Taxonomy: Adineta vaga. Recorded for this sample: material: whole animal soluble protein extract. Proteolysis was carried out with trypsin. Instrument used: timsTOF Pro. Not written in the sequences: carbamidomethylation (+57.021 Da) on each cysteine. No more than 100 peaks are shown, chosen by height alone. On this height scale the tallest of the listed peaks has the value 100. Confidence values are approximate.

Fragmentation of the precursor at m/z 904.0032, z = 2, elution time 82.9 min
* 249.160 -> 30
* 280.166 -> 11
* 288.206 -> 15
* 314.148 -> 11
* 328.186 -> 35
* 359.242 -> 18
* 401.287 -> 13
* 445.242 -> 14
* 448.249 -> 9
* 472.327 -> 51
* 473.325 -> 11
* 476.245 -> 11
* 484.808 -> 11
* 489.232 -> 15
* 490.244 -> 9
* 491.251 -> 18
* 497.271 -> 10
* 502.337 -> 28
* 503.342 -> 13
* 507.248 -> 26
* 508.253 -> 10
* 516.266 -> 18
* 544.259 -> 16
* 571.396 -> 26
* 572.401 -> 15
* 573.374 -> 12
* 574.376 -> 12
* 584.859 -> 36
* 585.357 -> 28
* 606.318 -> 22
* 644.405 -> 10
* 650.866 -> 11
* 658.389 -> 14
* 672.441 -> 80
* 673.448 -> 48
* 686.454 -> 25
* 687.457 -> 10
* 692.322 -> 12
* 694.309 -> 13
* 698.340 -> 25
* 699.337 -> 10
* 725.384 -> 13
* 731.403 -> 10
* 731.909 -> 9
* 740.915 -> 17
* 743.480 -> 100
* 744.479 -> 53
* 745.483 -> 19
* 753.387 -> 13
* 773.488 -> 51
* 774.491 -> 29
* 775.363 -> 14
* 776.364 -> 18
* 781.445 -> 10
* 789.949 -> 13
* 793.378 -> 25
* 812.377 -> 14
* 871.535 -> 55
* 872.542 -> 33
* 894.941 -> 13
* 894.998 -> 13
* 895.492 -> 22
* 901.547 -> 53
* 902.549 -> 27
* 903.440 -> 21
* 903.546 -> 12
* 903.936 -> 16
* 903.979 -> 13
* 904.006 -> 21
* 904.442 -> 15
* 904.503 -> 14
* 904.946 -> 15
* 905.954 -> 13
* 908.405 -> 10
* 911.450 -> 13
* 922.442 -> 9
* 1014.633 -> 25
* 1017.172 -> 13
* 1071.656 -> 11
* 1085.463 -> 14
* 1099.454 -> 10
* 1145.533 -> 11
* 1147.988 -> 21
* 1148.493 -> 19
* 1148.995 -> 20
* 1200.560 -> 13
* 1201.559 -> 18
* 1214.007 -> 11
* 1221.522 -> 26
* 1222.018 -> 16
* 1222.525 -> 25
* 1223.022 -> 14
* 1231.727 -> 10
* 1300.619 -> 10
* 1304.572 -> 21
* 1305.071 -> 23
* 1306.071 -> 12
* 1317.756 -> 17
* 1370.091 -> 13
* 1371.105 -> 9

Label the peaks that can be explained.
y8 = 901.55; y7 = 773.49; b3 = 328.19; y7 13C = 774.49; y4 = 502.34; y8 13C = 902.55; y9 = 1014.63; y6 = 686.45; b7 = 793.38; p-NH3 2+ = 895.49; p 2+ = 904.01; b4 = 491.25; y2 = 288.21; p 2+ 13C = 904.50; b7-H2O = 775.36; y3 = 401.29; y4 13C = 503.34; y14 2+ = 789.95; p-H2O 2+ = 895.00; b6 = 692.32; y5 = 573.37; y8 13C2 = 903.55; y6 13C = 687.46; y14-NH3 2+ = 781.45; y13-H2O 2+ = 731.40; y13-H2O 2+ 13C = 731.91

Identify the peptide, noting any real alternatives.
EVVYSNTIQSLATIIR, very strong, 99%
Probably co-isolated: YITEVGTMNVFMCIK [z=2] - b4 = 507.25; b5 = 606.32; y5 = 698.34; y7 = 911.45; y10 = 1200.56